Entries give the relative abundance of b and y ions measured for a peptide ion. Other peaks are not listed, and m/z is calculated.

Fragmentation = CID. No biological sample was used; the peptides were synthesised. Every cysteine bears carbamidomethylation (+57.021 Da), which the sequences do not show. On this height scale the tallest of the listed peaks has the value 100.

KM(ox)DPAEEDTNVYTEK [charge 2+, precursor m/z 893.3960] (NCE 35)
- 276.14 | 3 = b2
- 276.16 | 3 = y2
- 377.20 | 9 = y3
- 391.16 | 22 = b3
- 409.17 | 1 = b7 2+
- 466.69 | 1 = b8 2+
- 485.23 | 1 = y8 2+
- 488.22 | 1 = b4
- 517.21 | 1 = b9 2+
- 540.27 | 19 = y4
- 559.25 | 3 = b5
- 574.23 | 1 = b10 2+
- 614.27 | 1 = y10 2+
- 623.77 | 1 = b11 2+
- 639.33 | 5 = y5
- 649.79 | 1 = y11 2+
- 688.30 | 8 = b6
- 698.32 | 16 = y12 2+
- 705.30 | 5 = b12 2+
- 753.38 | 7 = y6
- 755.82 | 3 = b13 2+
- 755.83 | 3 = y13 2+
- 817.34 | 6 = b7
- 820.34 | 5 = b14 2+
- 829.35 | 14 = y14 2+
- 854.43 | 30 = y7
- 932.37 | 16 = b8
- 969.45 | 15 = y8
- 1033.41 | 2 = b9
- 1098.49 | 23 = y9
- 1147.46 | 4 = b10
- 1227.54 | 9 = y10
- 1246.53 | 15 = b11
- 1298.57 | 3 = y11
- 1395.63 | 100 = y12
- 1409.59 | 8 = b12
- 1510.64 | 18 = b13
- 1510.65 | 18 = y13
- 1639.68 | 5 = b14
- 1657.69 | 5 = y14

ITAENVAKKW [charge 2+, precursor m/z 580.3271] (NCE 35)
- 205.10 | 13 = y1
- 215.14 | 14 = b2
- 286.18 | 2 = b3
- 316.20 | 6 = y5 2+
- 333.19 | 31 = y2
- 373.22 | 6 = y6 2+
- 414.23 | 5 = b8 2+
- 415.22 | 8 = b4
- 437.74 | 6 = y7 2+
- 461.29 | 21 = y3
- 473.26 | 82 = y8 2+
- 478.28 | 21 = b9 2+
- 523.79 | 100 = y9 2+
- 529.26 | 17 = b5
- 532.32 | 33 = y4
- 628.33 | 14 = b6
- 631.39 | 12 = y5
- 699.37 | 15 = b7
- 745.44 | 33 = y6
- 827.46 | 16 = b8
- 874.48 | 17 = y7
- 945.52 | 47 = y8
- 955.56 | 43 = b9
- 1046.56 | 8 = y9

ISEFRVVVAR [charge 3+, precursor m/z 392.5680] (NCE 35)
- 173.12 | 6 = y3 2+
- 175.12 | 1 = y1
- 201.12 | 9 = b2
- 222.65 | 1 = y4 2+
- 246.16 | 1 = y2
- 272.18 | 1 = y5 2+
- 317.17 | 1 = b5 2+
- 330.17 | 1 = b3
- 345.22 | 7 = y3
- 350.23 | 2 = y6 2+
- 366.71 | 2 = b6 2+
- 416.24 | 2 = b7 2+
- 423.77 | 18 = y7 2+
- 444.29 | 2 = y4
- 465.77 | 1 = b8 2+
- 477.23 | 1 = b4
- 488.29 | 57 = y8 2+
- 501.29 | 1 = b9 2+
- 531.81 | 100 = y9 2+
- 543.36 | 1 = y5
- 633.34 | 1 = b5
- 699.46 | 1 = y6
- 732.40 | 1 = b6
- 831.47 | 1 = b7

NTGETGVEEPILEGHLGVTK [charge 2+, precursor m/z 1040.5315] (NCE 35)
- 347.23 | 1 = y3
- 402.16 | 5 = b4
- 404.25 | 9 = y4
- 503.21 | 5 = b5
- 517.33 | 5 = y5
- 533.82 | 1 = y10 2+
- 560.23 | 2 = b6
- 582.34 | 3 = y11 2+
- 654.39 | 6 = y6
- 659.30 | 7 = b7
- 711.39 | 40 = y13 2+
- 711.41 | 40 = y7
- 782.37 | 3 = b15 2+
- 788.34 | 11 = b8
- 789.43 | 4 = y15 2+
- 839.95 | 13 = y16 2+
- 840.46 | 30 = y8
- 867.42 | 4 = b17 2+
- 904.48 | 6 = y17 2+
- 916.95 | 6 = b18 2+
- 917.38 | 25 = b9
- 932.99 | 15 = y18 2+
- 953.54 | 28 = y9
- 967.48 | 16 = b19 2+
- 983.51 | 10 = y19 2+
- 1014.44 | 15 = b10
- 1066.63 | 6 = y10
- 1127.52 | 6 = b11
- 1163.68 | 100 = y11
- 1240.61 | 4 = b12
- 1292.72 | 33 = y12
- 1369.65 | 12 = b13
- 1421.76 | 54 = y13
- 1426.67 | 2 = b14
- 1520.83 | 8 = y14
- 1563.73 | 5 = b15
- 1577.85 | 14 = y15
- 1676.81 | 4 = b16
- 1678.90 | 11 = y16
- 1832.90 | 4 = b18
- 1864.97 | 1 = y18
- 1933.95 | 3 = b19

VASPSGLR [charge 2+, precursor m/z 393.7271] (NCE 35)
- 171.11 | 28 = b2
- 175.12 | 3 = y1
- 258.14 | 52 = b3
- 265.16 | 18 = y5 2+
- 288.20 | 1 = y2
- 308.67 | 28 = y6 2+
- 344.19 | 4 = y7 2+
- 345.22 | 7 = y3
- 355.20 | 1 = b4
- 432.26 | 5 = y4
- 442.23 | 2 = b5
- 499.25 | 1 = b6
- 529.31 | 100 = y5
- 612.34 | 2 = b7
- 616.34 | 75 = y6
- 687.38 | 6 = y7

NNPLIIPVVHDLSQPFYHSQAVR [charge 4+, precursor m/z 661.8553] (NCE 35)
- 229.09 | 30 = b2
- 233.13 | 1 = y6 3+
- 237.15 | 1 = y4 2+
- 274.19 | 1 = y2
- 287.48 | 1 = y7 3+
- 326.15 | 5 = b3
- 345.22 | 1 = y3
- 349.19 | 2 = y6 2+
- 411.54 | 5 = y10 3+
- 430.72 | 2 = y7 2+
- 439.23 | 8 = b4
- 440.55 | 2 = y11 3+
- 473.28 | 2 = y4
- 478.25 | 1 = y12 3+
- 504.26 | 1 = y8 2+
- 516.59 | 1 = y13 3+
- 549.33 | 2 = b10 2+
- 552.31 | 22 = b5
- 552.78 | 22 = y9 2+
- 560.32 | 7 = y5
- 595.30 | 14 = y15 3+
- 606.84 | 4 = b11 2+
- 616.81 | 1 = y10 2+
- 628.32 | 5 = y16 3+
- 665.40 | 1 = b6
- 695.70 | 12 = b18 3+
- 697.37 | 8 = y6
- 716.87 | 5 = y12 2+
- 762.45 | 5 = b7
- 770.93 | 4 = b14 2+
- 774.38 | 100 = y13 2+
- 791.08 | 2 = b21 3+
- 819.45 | 2 = b15 2+
- 842.91 | 18 = y14 2+
- 844.12 | 4 = y22 3+
- 860.44 | 6 = y7
- 861.52 | 5 = b8
- 892.45 | 11 = y15 2+
- 892.99 | 11 = b16 2+
- 941.98 | 1 = y16 2+
- 960.59 | 1 = b9
- 974.52 | 1 = b17 2+
- 990.51 | 24 = y17 2+
- 1007.51 | 1 = y8
- 1047.05 | 13 = y18 2+
- 1086.57 | 1 = b19 2+
- 1097.65 | 1 = b10
- 1103.59 | 9 = y19 2+
- 1104.56 | 7 = y9
- 1160.13 | 1 = y20 2+
- 1319.65 | 1 = y11
- 1432.73 | 1 = y12

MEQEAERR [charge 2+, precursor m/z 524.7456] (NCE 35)
- 175.12 | 28 = y1
- 261.09 | 10 = b2
- 266.15 | 2 = y4 2+
- 331.22 | 79 = y2
- 389.15 | 16 = b3
- 394.70 | 100 = y6 2+
- 437.69 | 2 = b7 2+
- 459.23 | 5 = y7 2+
- 460.26 | 10 = y3
- 518.19 | 62 = b4
- 531.30 | 7 = y4
- 589.23 | 7 = b5
- 660.34 | 9 = y5
- 718.27 | 22 = b6
- 788.40 | 2 = y6
- 874.37 | 32 = b7

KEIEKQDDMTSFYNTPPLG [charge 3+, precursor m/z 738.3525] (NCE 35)
- 258.14 | 1 = b2
- 286.18 | 5 = y3
- 371.23 | 2 = b3
- 383.23 | 23 = y4
- 436.23 | 2 = b7 2+
- 484.28 | 5 = y5
- 493.74 | 2 = b8 2+
- 500.27 | 2 = b4
- 559.26 | 4 = b9 2+
- 598.32 | 4 = y6
- 609.79 | 6 = b10 2+
- 628.37 | 10 = b5
- 653.30 | 7 = b11 2+
- 726.84 | 15 = b12 2+
- 756.43 | 2 = b6
- 761.38 | 3 = y7
- 808.37 | 8 = b13 2+
- 857.39 | 3 = y15 2+
- 865.39 | 16 = b14 2+
- 871.45 | 1 = b7
- 908.45 | 7 = y8
- 915.91 | 100 = b15 2+
- 964.44 | 15 = b16 2+
- 978.46 | 2 = y17 2+
- 986.48 | 5 = b8
- 995.48 | 7 = y9
- 1012.97 | 3 = b17 2+
- 1042.98 | 7 = y18 2+
- 1069.51 | 1 = b18 2+
- 1096.53 | 1 = y10
- 1117.52 | 1 = b9
- 1218.57 | 1 = b10
- 1227.57 | 1 = y11
- 1305.60 | 1 = b11
- 1452.67 | 1 = b12
- 1457.63 | 1 = y13

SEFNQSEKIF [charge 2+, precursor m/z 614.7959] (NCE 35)
- 217.08 | 6 = b2
- 279.17 | 13 = y2
- 312.17 | 1 = y5 2+
- 364.15 | 4 = b3
- 376.20 | 1 = y6 2+
- 407.27 | 13 = y3
- 433.22 | 1 = y7 2+
- 475.71 | 33 = b8 2+
- 478.19 | 3 = b4
- 506.76 | 19 = y8 2+
- 532.26 | 100 = b9 2+
- 536.31 | 4 = y4
- 571.28 | 2 = y9 2+
- 606.25 | 27 = b5
- 623.34 | 7 = y5
- 693.28 | 3 = b6
- 751.40 | 4 = y6
- 822.33 | 17 = b7
- 865.44 | 11 = y7
- 950.42 | 75 = b8
- 1012.51 | 9 = y8
- 1063.51 | 68 = b9
- 1141.55 | 1 = y9

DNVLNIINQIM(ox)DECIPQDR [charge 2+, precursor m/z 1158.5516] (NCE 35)
- 329.15 | 1 = b3
- 418.20 | 1 = y3
- 442.23 | 1 = b4
- 515.26 | 100 = y4
- 556.27 | 1 = b5
- 628.34 | 8 = y5
- 669.36 | 6 = b6
- 782.44 | 4 = b7
- 788.37 | 10 = y6
- 824.38 | 1 = y13 2+
- 880.92 | 1 = y14 2+
- 896.48 | 1 = b8
- 917.41 | 5 = y7
- 937.94 | 2 = y15 2+
- 994.48 | 3 = y16 2+
- 1024.54 | 6 = b9
- 1032.44 | 11 = y8
- 1044.02 | 1 = y17 2+
- 1137.63 | 9 = b10
- 1179.48 | 14 = y9
- 1284.66 | 4 = b11
- 1292.56 | 9 = y10
- 1399.69 | 3 = b12
- 1420.62 | 5 = y11
- 1528.73 | 6 = b13
- 1534.66 | 23 = y12
- 1647.75 | 11 = y13
- 1688.76 | 5 = b14
- 1760.83 | 2 = y14
- 1801.85 | 53 = b15
- 1874.87 | 3 = y15
- 1898.90 | 1 = b16
- 1987.96 | 1 = y16

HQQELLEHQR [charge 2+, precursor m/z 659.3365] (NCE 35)
- 266.12 | 32 = b2
- 303.18 | 11 = y2
- 318.66 | 1 = b5 2+
- 394.18 | 4 = b3
- 398.23 | 1 = y6 2+
- 440.24 | 46 = y3
- 523.23 | 19 = b4
- 569.28 | 49 = y4
- 590.81 | 39 = y9 2+
- 636.31 | 42 = b5
- 682.36 | 27 = y5
- 749.39 | 35 = b6
- 795.45 | 43 = y6
- 878.44 | 42 = b7
- 924.49 | 46 = y7
- 1015.50 | 10 = b8
- 1052.55 | 100 = y8
- 1143.55 | 16 = b9
- 1180.61 | 10 = y9

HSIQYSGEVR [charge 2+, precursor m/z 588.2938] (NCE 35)
- 175.12 | 9 = y1
- 225.10 | 52 = b2
- 274.15 | 70 = y5 2+
- 274.19 | 70 = y2
- 338.18 | 11 = b3
- 358.67 | 1 = b6 2+
- 387.18 | 2 = b7 2+
- 403.23 | 3 = y3
- 419.71 | 3 = y7 2+
- 451.70 | 6 = b8 2+
- 460.25 | 12 = y4
- 466.24 | 19 = b4
- 476.25 | 2 = y8 2+
- 501.24 | 3 = b9 2+
- 547.28 | 44 = y5
- 629.30 | 13 = b5
- 710.35 | 44 = y6
- 716.34 | 5 = b6
- 773.36 | 6 = b7
- 838.41 | 67 = y7
- 902.40 | 53 = b8
- 951.49 | 100 = y8
- 1001.47 | 9 = b9
- 1038.52 | 61 = y9

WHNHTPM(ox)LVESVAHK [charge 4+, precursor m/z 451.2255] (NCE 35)
- 142.59 | 1 = y2 2+
- 147.11 | 15 = y1
- 178.11 | 2 = y3 2+
- 181.11 | 6 = y5 3+
- 192.42 | 3 = b4 3+
- 224.12 | 1 = y6 3+
- 226.10 | 8 = b5 3+
- 227.64 | 19 = y4 2+
- 257.14 | 5 = y7 3+
- 271.16 | 31 = y5 2+
- 284.17 | 13 = y2
- 288.13 | 11 = b4 2+
- 324.15 | 27 = b2
- 335.68 | 20 = y6 2+
- 338.65 | 39 = b5 2+
- 345.16 | 11 = b8 3+
- 355.21 | 70 = y3
- 376.20 | 45 = y10 3+
- 385.21 | 15 = y7 2+
- 387.18 | 49 = b6 2+
- 409.88 | 29 = y11 3+
- 421.20 | 24 = b10 3+
- 438.19 | 57 = b3
- 441.76 | 81 = y8 2+
- 454.28 | 2 = y4
- 455.57 | 2 = y12 3+
- 460.70 | 10 = b7 2+
- 483.23 | 10 = b12 3+
- 493.59 | 33 = y13 3+
- 515.27 | 22 = y9 2+
- 517.24 | 90 = b8 2+
- 539.27 | 76 = y14 3+
- 541.31 | 59 = y5
- 563.80 | 100 = y10 2+
- 566.77 | 69 = b9 2+
- 575.25 | 33 = b4
- 614.32 | 18 = y11 2+
- 631.29 | 47 = b10 2+
- 670.35 | 37 = y6
- 674.81 | 25 = b11 2+
- 676.30 | 39 = b5
- 724.34 | 2 = b12 2+
- 739.87 | 3 = y13 2+
- 759.86 | 4 = b13 2+
- 769.42 | 6 = y7
- 773.35 | 6 = b6
- 808.40 | 1 = y14 2+
- 882.50 | 2 = y8
- 920.38 | 1 = b7
- 1029.54 | 1 = y9

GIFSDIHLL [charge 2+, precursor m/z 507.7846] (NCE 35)
- 171.11 | 17 = b2
- 245.19 | 8 = y2
- 248.17 | 1 = y4 2+
- 305.68 | 1 = y5 2+
- 318.18 | 18 = b3
- 349.20 | 1 = y6 2+
- 382.24 | 16 = y3
- 385.70 | 2 = b7 2+
- 405.21 | 10 = b4
- 422.73 | 99 = y7 2+
- 442.24 | 11 = b8 2+
- 479.27 | 7 = y8 2+
- 495.33 | 16 = y4
- 520.24 | 9 = b5
- 610.36 | 14 = y5
- 633.32 | 12 = b6
- 697.39 | 40 = y6
- 770.38 | 10 = b7
- 844.46 | 100 = y7
- 883.47 | 3 = b8